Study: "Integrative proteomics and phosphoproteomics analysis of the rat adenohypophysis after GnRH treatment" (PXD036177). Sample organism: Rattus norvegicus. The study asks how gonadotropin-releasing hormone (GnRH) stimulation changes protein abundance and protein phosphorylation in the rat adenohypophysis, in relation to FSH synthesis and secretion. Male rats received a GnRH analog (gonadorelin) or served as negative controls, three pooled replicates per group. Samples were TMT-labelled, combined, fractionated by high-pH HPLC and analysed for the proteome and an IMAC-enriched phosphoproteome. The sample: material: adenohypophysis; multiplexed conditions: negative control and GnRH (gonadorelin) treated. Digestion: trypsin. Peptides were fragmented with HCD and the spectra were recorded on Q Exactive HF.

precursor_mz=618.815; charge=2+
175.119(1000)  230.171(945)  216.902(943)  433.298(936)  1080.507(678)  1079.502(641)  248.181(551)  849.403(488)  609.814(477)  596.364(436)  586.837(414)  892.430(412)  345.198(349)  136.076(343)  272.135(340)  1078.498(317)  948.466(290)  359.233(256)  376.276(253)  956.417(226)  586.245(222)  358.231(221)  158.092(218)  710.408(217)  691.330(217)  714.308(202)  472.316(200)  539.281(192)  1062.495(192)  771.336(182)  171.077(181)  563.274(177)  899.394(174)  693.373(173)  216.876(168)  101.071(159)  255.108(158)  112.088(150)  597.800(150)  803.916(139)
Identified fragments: y1 175.119 | whole tag 230.171 | b6 849.403 | precursor-H2O^2 609.814 | y8 892.430 | b1 345.198 | y2-NH3 272.135 | b7 948.466 | y1-NH3 158.092 | b4 691.330 | b8 1062.495 | b3 563.274 | Q immonium 101.071 | R-NH3 immonium 112.088
Sequence: [TMT6plex]-DSMQTGVNR, 98%
Modified residues: a TMT 6/10/11-plex tag on the N-terminus
Explained intensity: 39%
Bonds covered: 6 of 8
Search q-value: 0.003
Observed mass: 1235.615 Da
Order not shown by the fragments: S2-M3, T5-G6